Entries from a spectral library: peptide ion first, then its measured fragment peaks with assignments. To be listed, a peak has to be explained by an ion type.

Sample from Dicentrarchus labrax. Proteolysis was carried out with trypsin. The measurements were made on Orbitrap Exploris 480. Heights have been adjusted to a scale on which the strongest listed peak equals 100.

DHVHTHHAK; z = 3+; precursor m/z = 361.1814
129.102	93	y1-H2O
130.087	45	y1-NH3
147.113	59	y1
200.139	8	y2-H2O
209.103	27	internal HA
209.139	11	internal HV-CO
218.150	22	y2
225.098	31	a2
235.083	13	b2-H2O
237.135	27	internal HV
239.114	8	internal HT
245.113	9	b4 2+
246.638	13	y4 2+
253.094	100	b2
275.125	17	internal HH
297.163	12	y5 2+
322.839	27	y8 3+
334.150	8	b3-H2O
352.161	38	b3
355.174	20	parent-H2O 3+
355.212	21	y3
356.686	12	y6-H2O 2+
364.173	8	b6 2+
365.693	23	y6 2+
376.175	12	internal HTH
406.220	11	y7-H2O 2+
415.225	11	y7 2+
432.695	10	b7 2+
468.218	11	b8 2+
489.222	14	b4
492.267	15	y4
572.258	9	b5-H2O
593.315	17	y5
709.317	11	b6-H2O
727.329	12	b6
Confidence in the match: near certain, 99%

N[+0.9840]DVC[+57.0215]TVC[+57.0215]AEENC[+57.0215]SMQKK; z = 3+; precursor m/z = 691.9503
129.102	47	y1-H2O
130.086	15	y1-NH3
133.043	49	immonium C(cam)
147.113	36	y1
203.066	17	a2
231.061	100	b2
275.208	13	y2
302.134	18	a3
330.129	22	b3
621.344	13	y5
742.321	22	y12 2+
742.826	22	y12 2+ 13C
781.372	12	y6
792.844	38	y13 2+
872.864	43	y14 2+
895.409	21	y7
1024.456	27	y8
1153.501	33	y9
1224.536	32	y10
1384.567	38	y11
Confidence in the match: very likely, 95%

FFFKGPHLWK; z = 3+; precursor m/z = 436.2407
120.081	100	immonium F
129.102	33	y1-H2O
130.086	5	y1-NH3
147.113	7	y1
159.092	5	immonium W
235.119	1	internal PH
251.149	1	internal HL
267.149	22	a2
276.170	3	internal FK
292.138	2	internal GPH
295.143	4	b2
316.164	1	y2-NH3
333.192	6	y2
369.209	1	y6 2+
387.217	2	y9 3+
405.226	4	internal GPHL
424.742	2	y7-NH3 2+
433.256	7	y7 2+
446.276	2	y3
506.789	8	y8 2+
580.324	6	y9 2+
583.332	1	y4
680.386	4	y5
737.409	15	y6
865.503	6	y7
1012.576	1	y8
Confidence in the match: near certain, 99%

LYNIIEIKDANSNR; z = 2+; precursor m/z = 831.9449
136.076	21	immonium Y
175.119	11	y1
199.180	3	internal II-CO
200.139	23	internal NI-CO
227.176	4	internal II
228.134	13	internal NI
243.134	5	internal IE
249.160	32	a2
277.155	30	b2
278.114	14	internal YN
341.219	7	internal NII
356.218	5	internal IIE
363.204	4	a3
376.193	4	y3
391.197	100	b3
470.262	6	internal NIIE
476.287	23	a4
490.238	5	y4
504.283	29	b4
514.761	4	y9-H2O 2+
523.764	3	y9 2+
561.274	37	y5
580.308	15	y10 2+
600.341	3	b5-NH3
617.372	6	b5
636.849	7	y11 2+
676.301	35	y6
685.362	4	y12-NH3 2+
693.870	22	y12 2+
729.386	4	b6-NH3
746.411	8	b6
775.405	12	y13 2+
787.365	3	y7-NH3
804.397	53	y7
822.944	3	parent-H2O 2+
823.435	7	parent-NH3 2+
900.456	3	y8-NH3
917.481	45	y8
1028.513	9	y9-H2O
1046.523	93	y9
1102.616	4	b9
1142.588	7	y10-NH3
1159.608	88	y10
1272.691	15	y11
1386.737	19	y12
Confidence in the match: near certain, 99%

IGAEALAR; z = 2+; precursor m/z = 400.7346
143.118	6	a2
171.113	22	b2
175.119	9	y1
242.149	4	b3
246.156	4	y2
258.108	2	internal GAE
314.170	5	internal EAL
329.145	3	internal GAEA
359.240	5	y3
430.277	20	y4
559.320	15	y5
630.356	24	y6
669.366	3	y7-H2O
670.355	2	y7-NH3
687.378	100	y7
Confidence in the match: near certain, 99%